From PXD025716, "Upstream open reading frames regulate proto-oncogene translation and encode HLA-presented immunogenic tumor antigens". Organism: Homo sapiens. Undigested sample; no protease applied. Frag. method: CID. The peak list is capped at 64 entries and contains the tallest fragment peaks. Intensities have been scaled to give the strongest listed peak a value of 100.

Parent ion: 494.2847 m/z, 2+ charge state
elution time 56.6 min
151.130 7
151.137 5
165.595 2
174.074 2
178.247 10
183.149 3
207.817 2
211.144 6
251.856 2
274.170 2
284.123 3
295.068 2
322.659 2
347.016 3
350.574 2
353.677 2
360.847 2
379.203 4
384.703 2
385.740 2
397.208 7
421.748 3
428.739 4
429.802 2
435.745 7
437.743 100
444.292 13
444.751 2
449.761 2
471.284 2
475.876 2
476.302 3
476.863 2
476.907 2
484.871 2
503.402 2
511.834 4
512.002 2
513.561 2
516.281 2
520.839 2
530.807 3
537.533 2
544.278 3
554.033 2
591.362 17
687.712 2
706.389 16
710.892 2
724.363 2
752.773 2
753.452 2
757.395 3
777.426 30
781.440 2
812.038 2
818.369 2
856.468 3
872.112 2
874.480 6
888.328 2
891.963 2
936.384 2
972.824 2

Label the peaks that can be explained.
444.292,y4
591.362,y5 +F
706.389,y6 +D
777.426,y7 +A
874.480,y8 +P
437.743,y8^2
211.144,b2 +LP
397.208,b4 +AD
544.278,b5 +F
757.395,b7 +GR
379.203,b7^2
435.745,b8^2 +L
856.468,y8-H2O
428.739,y8-H2O^2
183.149,a2
516.281,a5
284.123,internal PAD

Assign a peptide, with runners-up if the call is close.
LPADFGRLV (confidence 99%)

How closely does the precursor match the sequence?
Using the theoretical m/z of 494.2847, one obtains an error of -0.1 ppm.